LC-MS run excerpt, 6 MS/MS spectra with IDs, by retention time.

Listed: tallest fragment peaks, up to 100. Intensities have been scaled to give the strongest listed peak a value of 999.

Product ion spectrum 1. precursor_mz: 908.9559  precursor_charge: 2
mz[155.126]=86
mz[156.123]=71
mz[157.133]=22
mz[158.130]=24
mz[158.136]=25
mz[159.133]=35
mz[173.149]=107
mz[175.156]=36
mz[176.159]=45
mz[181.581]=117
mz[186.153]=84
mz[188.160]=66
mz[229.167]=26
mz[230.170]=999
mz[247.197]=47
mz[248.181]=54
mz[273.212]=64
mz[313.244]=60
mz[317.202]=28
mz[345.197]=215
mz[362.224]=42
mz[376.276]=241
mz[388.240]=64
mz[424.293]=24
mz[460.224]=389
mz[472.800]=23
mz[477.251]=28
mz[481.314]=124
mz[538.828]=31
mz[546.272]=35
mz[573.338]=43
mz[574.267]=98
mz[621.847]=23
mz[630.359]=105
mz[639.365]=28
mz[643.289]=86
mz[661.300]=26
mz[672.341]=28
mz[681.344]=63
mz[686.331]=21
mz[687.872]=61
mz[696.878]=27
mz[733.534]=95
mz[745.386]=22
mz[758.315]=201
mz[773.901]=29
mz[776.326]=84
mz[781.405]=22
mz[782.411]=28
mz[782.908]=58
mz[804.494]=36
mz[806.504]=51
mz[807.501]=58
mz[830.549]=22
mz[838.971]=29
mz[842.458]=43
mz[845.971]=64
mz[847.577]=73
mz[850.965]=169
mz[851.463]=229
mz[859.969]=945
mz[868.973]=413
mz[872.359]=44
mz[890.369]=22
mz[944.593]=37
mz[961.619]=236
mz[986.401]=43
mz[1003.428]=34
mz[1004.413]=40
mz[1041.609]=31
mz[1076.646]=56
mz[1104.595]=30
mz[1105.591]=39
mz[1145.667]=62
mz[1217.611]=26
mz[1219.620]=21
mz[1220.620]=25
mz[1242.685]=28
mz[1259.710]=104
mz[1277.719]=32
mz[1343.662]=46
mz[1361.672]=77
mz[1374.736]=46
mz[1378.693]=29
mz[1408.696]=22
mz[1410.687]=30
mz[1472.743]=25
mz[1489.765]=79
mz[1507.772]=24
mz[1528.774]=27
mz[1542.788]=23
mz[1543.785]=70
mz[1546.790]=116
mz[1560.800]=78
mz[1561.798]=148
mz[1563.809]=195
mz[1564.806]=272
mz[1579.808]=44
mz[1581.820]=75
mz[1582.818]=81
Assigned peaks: 376.276 [y1+ +K[TMT6plex]], 733.534 [y2+ +K[TMT6plex]], 847.577 [y3+ +N], 961.619 [y4+ +N], 481.314 [y4++], 1076.646 [y5+ +D], 538.828 [y5++], 345.197 [b1+ +[TMT6plex]-D], 460.224 [b2+ +D], 574.267 [b3+ +N], 830.549 [y3-NH3+], 944.593 [y4-NH3+], 472.800 [y4-NH3++], 1145.667 [y6-H3PO4+], 573.338 [y6-H3PO4++], 1259.710 [y7-H3PO4+], 630.359 [y7-H3PO4++], 1374.736 [y8-H3PO4+], 687.872 [y8-H3PO4++], 643.289 [b4-H3PO4+], 758.315 [b5-H3PO4+], 872.359 [b6-H3PO4+], 986.401 [b7-H3PO4+], 1343.662 [b8-H3PO4+], 317.202 [a1+], 546.272 [a3+], 859.969 [precursor-H3PO4++], 230.170 [whole tag]
Best candidate: [TMT6plex]-DDNS[Phospho]DNNK[TMT6plex]K[TMT6plex], 0.99

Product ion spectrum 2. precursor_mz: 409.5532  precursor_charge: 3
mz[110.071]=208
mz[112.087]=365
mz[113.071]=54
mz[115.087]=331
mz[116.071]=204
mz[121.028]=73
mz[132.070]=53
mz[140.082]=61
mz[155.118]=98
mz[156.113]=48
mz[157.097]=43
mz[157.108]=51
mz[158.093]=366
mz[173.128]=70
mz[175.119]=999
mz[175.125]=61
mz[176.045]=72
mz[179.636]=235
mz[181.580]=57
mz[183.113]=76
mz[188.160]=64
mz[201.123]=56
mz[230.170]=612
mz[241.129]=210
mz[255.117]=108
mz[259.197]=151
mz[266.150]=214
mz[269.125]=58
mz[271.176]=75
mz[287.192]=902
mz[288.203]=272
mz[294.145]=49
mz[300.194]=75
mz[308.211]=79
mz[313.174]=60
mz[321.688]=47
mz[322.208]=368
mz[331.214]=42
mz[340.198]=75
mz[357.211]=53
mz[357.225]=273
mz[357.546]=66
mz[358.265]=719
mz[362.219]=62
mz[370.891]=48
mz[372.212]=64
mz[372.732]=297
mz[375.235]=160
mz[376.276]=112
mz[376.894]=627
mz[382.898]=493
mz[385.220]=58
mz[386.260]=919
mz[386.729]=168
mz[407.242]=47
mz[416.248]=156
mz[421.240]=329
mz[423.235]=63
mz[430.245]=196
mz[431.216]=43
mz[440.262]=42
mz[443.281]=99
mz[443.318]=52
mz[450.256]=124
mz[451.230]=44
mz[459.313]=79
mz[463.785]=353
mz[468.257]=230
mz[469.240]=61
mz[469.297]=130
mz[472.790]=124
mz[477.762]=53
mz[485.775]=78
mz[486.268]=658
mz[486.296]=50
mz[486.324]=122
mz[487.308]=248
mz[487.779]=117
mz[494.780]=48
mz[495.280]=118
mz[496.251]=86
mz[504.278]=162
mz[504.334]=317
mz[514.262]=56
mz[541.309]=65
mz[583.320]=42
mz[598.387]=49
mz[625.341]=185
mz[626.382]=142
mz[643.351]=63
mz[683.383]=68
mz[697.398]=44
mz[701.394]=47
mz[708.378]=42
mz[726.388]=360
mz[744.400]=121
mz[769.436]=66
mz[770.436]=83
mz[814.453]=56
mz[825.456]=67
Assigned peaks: 175.119 [y1+ +R], 288.203 [y2+ +L], 287.192 [b1+ +[TMT6plex]-G], 386.260 [b2+ +V], 487.308 [b3+ +T], 322.208 [b4++ +R], 386.729 [b5++ +E], 157.108 [y1-H2O+], 158.093 [y1-NH3+], 271.176 [y2-NH3+], 357.225 [y3-H3PO4+], 486.268 [y4-H3PO4+], 321.688 [y5-H3PO4++], 372.212 [y6-H3PO4++], 469.297 [b3-H2O+], 626.382 [b4-NH3+], 421.240 [b6-H3PO4++], 259.197 [a1+], 358.265 [a2+], 459.313 [a3+], 376.894 [precursor-H3PO4+++], 173.128 [internal-VT-CO], 183.113 [internal-VT-H2O], 201.123 [internal-VT], 112.087 [imm R-NH3], 230.170 [whole tag]
Best candidate: [TMT6plex]-GVTRES[Phospho]LR, 0.98

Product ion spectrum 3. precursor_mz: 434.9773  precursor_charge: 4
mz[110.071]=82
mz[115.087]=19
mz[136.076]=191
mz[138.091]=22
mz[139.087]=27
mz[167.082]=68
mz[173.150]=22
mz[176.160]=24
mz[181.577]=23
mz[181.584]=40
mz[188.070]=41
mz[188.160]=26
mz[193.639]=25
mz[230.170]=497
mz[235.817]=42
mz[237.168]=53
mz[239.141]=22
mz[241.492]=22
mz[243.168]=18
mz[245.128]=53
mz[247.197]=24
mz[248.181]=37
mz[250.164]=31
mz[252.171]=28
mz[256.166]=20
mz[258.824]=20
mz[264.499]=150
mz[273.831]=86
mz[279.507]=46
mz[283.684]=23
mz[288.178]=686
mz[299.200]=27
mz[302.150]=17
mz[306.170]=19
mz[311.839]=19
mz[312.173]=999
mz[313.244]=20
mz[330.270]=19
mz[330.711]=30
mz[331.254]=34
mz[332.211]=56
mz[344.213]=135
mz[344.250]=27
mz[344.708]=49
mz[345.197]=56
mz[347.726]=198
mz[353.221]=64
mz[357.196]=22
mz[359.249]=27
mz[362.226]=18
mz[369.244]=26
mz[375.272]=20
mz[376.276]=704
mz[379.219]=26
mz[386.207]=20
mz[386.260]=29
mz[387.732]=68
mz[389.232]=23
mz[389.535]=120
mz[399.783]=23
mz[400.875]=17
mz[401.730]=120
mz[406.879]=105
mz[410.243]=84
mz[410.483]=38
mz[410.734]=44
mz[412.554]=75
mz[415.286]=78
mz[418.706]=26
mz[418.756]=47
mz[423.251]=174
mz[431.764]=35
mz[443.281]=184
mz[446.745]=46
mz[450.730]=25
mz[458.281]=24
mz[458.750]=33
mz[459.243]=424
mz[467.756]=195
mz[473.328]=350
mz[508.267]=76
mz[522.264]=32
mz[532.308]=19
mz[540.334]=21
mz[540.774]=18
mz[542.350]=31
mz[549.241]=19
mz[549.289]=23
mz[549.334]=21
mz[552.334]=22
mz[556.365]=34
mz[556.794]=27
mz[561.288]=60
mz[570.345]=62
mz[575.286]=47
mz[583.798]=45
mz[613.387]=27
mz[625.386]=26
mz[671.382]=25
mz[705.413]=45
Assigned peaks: 376.276 [y1+ +K[TMT6plex]], 473.328 [y2+ +P], 237.168 [y2++], 193.639 [b1++ +[TMT6plex]-R], 549.334 [b2+ +Y], 353.221 [b3++ +R], 235.817 [b3+++], 410.243 [b4++ +N], 273.831 [b4+++], 467.756 [b5++ +D], 312.173 [b5+++], 549.289 [b6++ +Y], 359.249 [y1-NH3+], 542.350 [y3-H3PO4+], 705.413 [y4-H3PO4+], 532.308 [b2-NH3+], 344.213 [b3-H2O++], 344.708 [b3-NH3++], 401.730 [b4-NH3++], 458.750 [b5-H2O++], 459.243 [b5-NH3++], 540.774 [b6-NH3++], 583.798 [b7-H3PO4++], 410.483 [precursor-H3PO4++++], 549.241 [internal-YRND], 136.076 [imm Y], 230.170 [whole tag], 410.734 [precursor-H3PO4++++ isotope]
Best candidate: [TMT6plex]-RYRNDYS[Phospho]PK[TMT6plex], 0.99

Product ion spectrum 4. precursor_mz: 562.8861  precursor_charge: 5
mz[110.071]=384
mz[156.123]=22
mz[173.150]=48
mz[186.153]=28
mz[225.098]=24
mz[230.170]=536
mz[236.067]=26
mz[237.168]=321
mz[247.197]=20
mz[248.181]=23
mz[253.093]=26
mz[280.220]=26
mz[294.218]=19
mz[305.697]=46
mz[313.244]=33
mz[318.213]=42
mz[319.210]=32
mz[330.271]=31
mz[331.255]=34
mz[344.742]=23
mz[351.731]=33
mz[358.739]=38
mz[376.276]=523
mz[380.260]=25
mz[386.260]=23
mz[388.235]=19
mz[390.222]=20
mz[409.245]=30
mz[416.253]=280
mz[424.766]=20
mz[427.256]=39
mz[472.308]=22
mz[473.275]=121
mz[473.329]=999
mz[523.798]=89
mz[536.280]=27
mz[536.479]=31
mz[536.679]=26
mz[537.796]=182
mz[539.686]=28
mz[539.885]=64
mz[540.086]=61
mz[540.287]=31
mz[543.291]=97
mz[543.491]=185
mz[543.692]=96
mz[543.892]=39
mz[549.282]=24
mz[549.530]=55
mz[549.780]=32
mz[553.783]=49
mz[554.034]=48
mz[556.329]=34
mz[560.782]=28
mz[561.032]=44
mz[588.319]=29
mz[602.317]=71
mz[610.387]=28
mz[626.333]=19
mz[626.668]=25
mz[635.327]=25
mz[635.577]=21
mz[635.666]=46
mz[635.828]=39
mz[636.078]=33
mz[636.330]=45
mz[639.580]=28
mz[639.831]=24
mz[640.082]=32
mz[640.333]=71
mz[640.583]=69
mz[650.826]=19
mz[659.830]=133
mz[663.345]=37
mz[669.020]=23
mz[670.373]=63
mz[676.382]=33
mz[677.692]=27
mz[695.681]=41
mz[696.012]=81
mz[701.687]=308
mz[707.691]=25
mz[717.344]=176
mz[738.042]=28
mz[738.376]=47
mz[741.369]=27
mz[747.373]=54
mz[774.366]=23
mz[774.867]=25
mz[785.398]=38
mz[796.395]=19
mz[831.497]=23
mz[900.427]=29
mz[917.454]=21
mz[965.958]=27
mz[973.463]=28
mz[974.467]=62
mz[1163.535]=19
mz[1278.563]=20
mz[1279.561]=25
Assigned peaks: 376.276 [y1+ +K[TMT6plex]], 473.329 [y2+ +P], 237.168 [y2++], 610.387 [y3+ +H], 305.697 [y3++], 294.218 [b1++ +[TMT6plex]-K[TMT6plex]], 358.739 [b2++ +E], 831.497 [b3+ +D], 416.253 [b3++], 473.275 [b4++ +N], 537.796 [b5++ +E], 602.317 [b6++ +E], 659.830 [b7++ +D], 717.344 [b8++ +D], 774.366 [b9++ +N], 635.666 [b10+++ +K[TMT6plex]], 738.376 [y8-NH3++], 650.826 [b7-H2O++], 543.291 [precursor-H3PO4^5], 225.098 [internal-DH-CO], 253.093 [internal-DH], 472.308 [internal-NK[TMT6plex]], 110.071 [imm H], 230.170 [whole tag], 543.491 [precursor-H3PO4^5 isotope], 543.692 [precursor-H3PO4^5 2nd isotope], 543.892 [precursor-H3PO4^5 3rd isotope], 774.867 [b9++ isotope]
Best candidate: [TMT6plex]-K[TMT6plex]EDNEEDDNK[TMT6plex]T[Phospho]DHPK[TMT6plex], 0.99

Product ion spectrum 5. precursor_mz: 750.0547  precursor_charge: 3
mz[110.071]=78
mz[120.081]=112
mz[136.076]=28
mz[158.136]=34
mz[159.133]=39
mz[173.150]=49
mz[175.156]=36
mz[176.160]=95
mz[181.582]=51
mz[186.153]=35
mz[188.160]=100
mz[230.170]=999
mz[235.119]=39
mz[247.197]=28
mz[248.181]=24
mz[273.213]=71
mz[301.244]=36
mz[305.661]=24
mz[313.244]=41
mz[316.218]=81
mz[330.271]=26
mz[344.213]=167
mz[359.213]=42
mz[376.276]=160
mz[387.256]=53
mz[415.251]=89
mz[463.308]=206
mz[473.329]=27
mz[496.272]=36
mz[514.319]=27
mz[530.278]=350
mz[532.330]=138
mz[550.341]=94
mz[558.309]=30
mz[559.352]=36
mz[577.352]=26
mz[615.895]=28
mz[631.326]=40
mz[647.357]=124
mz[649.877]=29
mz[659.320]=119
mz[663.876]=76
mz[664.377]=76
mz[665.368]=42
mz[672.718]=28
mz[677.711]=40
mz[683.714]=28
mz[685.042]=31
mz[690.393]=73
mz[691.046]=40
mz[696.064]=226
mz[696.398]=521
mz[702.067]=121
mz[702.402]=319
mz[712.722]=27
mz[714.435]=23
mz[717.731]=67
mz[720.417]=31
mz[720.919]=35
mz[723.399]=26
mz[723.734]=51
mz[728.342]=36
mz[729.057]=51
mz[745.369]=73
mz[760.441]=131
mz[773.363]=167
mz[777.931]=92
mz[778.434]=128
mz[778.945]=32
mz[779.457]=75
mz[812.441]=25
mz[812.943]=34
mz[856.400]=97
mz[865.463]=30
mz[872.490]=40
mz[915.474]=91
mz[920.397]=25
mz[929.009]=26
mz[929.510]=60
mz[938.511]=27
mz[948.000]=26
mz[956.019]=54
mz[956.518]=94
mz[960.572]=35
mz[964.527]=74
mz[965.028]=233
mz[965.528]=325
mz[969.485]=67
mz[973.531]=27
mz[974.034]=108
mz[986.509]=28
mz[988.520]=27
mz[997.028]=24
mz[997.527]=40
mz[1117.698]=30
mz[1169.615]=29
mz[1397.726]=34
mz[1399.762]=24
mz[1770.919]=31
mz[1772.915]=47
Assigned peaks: 376.276 [y1+ +K[TMT6plex]], 463.308 [y2+ +S], 344.213 [b1+ +[TMT6plex]-N], 415.251 [b2+ +A], 530.278 [b3+ +D], 659.320 [b4+ +E], 773.363 [b5+ +N], 920.397 [b6+ +M[Oxidation]], 532.330 [y3-H3PO4+], 647.357 [y4-H3PO4+], 760.441 [y5-H3PO4+], 1117.698 [y6-H3PO4+], 559.352 [y6-H3PO4++], 615.895 [y7-H3PO4++], 856.400 [b6-CH4SO+], 969.485 [b7-CH4SO+], 316.218 [a1+], 387.256 [a2+], 631.326 [a4+], 745.369 [a5+], 230.170 [whole tag]
Best candidate: [TMT6plex]-NADENM[Oxidation]IK[TMT6plex]LDS[Phospho]SK[TMT6plex], 0.98

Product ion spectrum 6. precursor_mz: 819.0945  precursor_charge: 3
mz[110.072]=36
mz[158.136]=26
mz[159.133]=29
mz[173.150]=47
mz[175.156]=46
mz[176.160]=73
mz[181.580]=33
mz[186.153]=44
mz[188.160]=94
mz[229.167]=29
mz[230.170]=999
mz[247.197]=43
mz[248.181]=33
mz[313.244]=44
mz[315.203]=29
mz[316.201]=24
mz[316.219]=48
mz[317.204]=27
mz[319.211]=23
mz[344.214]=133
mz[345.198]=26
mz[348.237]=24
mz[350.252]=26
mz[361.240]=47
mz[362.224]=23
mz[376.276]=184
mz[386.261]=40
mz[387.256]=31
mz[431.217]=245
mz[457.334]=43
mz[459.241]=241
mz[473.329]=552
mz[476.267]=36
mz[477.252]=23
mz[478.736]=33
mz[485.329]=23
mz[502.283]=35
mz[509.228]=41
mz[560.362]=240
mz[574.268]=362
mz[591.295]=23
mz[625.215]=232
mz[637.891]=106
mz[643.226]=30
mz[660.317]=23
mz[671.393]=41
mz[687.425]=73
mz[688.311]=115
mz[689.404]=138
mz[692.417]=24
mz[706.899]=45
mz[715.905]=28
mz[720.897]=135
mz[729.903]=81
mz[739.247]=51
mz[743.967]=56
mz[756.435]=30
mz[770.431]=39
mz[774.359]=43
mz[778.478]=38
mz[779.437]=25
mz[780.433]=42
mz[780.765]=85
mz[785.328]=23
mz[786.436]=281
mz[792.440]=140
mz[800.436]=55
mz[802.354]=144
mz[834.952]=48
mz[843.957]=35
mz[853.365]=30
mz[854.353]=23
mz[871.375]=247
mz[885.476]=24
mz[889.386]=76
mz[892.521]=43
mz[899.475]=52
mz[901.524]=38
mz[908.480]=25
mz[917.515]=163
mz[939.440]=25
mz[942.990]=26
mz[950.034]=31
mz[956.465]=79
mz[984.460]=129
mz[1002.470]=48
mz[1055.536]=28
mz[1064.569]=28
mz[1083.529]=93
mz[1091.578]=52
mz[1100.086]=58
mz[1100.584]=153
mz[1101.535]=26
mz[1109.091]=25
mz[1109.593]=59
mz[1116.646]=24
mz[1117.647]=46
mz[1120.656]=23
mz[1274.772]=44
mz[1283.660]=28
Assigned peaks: 376.276 [y1+ +K[TMT6plex]], 473.329 [y2+ +P], 560.362 [y3+ +S], 689.404 [y4+ +E], 917.515 [y6+ +VE], 1274.772 [y7+ +K[TMT6plex]], 637.891 [y7++], 687.425 [y8++ +V], 743.967 [y9++ +I], 344.214 [b1+ +[TMT6plex]-N], 459.241 [b2+ +D], 574.268 [b3+ +D], 688.311 [b4+ +N], 802.354 [b5+ +N], 671.393 [y4-H2O+], 800.436 [y5-H2O+], 778.478 [y10-H3PO4++], 892.521 [y12-H3PO4++], 950.034 [y13-H3PO4++], 785.328 [b5-NH3+], 871.375 [b6-H3PO4+], 984.460 [b7-H3PO4+], 1083.529 [b8-H3PO4+], 720.897 [b9-H3PO4++], 770.431 [b10-H3PO4++], 834.952 [b11-H3PO4++], 899.475 [b12-H3PO4++], 942.990 [b13-H3PO4++], 316.219 [a1+], 660.317 [a4+], 774.359 [a5+], 786.436 [precursor-H3PO4+++], 457.334 [internal-VK[TMT6plex]], 230.170 [whole tag]
Best candidate: [TMT6plex]-NDDNNS[Phospho]IVK[TMT6plex]VEESPK[TMT6plex], 0.99

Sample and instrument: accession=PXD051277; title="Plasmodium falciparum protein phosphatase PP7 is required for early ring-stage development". The sample was obtained from Plasmodium falciparum 3D7. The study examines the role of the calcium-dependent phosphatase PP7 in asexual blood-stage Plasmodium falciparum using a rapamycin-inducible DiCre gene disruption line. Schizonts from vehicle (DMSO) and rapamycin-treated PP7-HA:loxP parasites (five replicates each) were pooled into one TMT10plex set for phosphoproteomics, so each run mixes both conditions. Sample conditions: strain: 3D7 DiCre PP7-HA:loxP; material: schizonts (saponin-lysed parasite pellet); medium: RPMI 1640 with Albumax II in human erythrocytes; extract: SMOAC phosphopeptide enrichment, basic reversed-phase fractionation; tmt channels: vehicle (DMSO) vs rapamycin-induced PP7 disruption, 5 each; fraction: fraction 4. Protein cleavage by trypsin. Note that the data were acquired on Orbitrap Eclipse with HCD fragmentation.